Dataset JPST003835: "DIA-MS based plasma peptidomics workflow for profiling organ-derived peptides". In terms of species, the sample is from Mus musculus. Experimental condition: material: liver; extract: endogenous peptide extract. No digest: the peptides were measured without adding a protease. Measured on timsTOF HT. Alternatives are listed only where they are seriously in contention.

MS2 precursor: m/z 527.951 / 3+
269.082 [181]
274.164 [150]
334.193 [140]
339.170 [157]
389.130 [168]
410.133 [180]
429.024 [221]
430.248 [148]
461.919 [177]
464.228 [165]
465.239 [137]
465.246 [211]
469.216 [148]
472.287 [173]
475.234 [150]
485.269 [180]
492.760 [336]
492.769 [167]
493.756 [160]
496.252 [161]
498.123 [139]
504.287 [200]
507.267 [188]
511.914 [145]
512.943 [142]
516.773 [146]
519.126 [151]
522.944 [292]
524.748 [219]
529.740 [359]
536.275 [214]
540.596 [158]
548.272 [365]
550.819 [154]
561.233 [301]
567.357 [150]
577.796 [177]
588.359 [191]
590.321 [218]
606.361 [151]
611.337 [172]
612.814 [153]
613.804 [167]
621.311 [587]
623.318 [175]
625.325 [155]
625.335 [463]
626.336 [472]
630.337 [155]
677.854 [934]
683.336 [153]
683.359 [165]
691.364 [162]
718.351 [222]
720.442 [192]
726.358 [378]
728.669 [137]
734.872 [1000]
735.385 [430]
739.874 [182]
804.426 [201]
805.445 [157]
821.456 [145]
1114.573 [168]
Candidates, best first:
  LNLQEYQSKKLMS, probability 0.99
PTMs: none | Elemental formula: C69H116N18O22S | Calculated monoisotopic mass: 1580.8232 Da | Intensity explained: 30% | Backbone bonds with an ion: 6 of 12 | Protein's organism: Mus musculus | Measured neutral mass: 1580.831 Da | Residues the ladder does not order: Q4-E5, Q7-S8, K9-S13
Peak assignments:
- 606.361: y5
- 821.456: y7 +QS
- 492.760: y8(2+) +Y
- 621.311: y10(2+) +QE
- 677.854: y11(2+) +L
- 734.872: y12(2+) +N
- 588.359: y5-H2O
- 804.426: y7-NH3
- 548.272: y9-H2O(2+)
- 726.358: y12-NH3(2+)
- 472.287: QSKK internal